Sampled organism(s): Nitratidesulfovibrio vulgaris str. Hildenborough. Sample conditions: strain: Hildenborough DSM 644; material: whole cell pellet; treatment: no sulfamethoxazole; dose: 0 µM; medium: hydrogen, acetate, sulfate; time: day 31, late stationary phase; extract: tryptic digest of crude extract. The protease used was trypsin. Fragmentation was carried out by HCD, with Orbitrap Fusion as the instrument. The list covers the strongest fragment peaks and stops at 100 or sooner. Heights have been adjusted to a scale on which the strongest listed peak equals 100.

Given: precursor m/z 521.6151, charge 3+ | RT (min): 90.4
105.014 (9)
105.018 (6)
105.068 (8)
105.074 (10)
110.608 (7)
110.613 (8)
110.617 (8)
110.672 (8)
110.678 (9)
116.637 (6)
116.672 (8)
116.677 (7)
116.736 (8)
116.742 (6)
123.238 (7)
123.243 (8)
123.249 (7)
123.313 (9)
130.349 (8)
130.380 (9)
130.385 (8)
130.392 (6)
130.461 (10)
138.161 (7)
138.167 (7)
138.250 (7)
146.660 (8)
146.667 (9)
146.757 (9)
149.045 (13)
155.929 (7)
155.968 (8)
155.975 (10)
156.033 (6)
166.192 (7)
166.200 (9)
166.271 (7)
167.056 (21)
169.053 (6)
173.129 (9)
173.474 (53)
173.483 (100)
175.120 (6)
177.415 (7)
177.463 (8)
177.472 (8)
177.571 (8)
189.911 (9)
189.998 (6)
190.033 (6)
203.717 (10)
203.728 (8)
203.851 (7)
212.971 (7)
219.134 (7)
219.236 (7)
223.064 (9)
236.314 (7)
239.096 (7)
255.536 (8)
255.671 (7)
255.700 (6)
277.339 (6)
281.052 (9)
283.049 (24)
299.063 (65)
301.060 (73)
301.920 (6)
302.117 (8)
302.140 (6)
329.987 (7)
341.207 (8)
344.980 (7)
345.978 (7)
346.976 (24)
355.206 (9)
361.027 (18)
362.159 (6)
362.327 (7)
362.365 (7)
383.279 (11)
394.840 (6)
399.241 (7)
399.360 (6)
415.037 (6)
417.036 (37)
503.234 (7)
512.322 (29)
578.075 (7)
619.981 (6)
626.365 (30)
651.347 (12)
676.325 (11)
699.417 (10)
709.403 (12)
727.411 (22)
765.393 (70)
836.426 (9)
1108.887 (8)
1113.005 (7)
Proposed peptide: RLLENTANESFLR (near certain)
Formula: C67H111N21O22; Calculated monoisotopic mass: 1561.8213 Da; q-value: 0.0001; From protein: L-glutamate gamma-semialdehyde dehydrogenase (putA, Q725V6); Residues: 425-437; Taxon: Nitratidesulfovibrio vulgaris
Assigned peaks:
175.120	y1+
355.206	b6-H2O++
383.279	b3+
512.322	b4+
626.365	b5+
651.347	y5+
699.417	a6+
709.403	b6-H2O+
727.411	b6+
765.393	y6+
836.426	y7+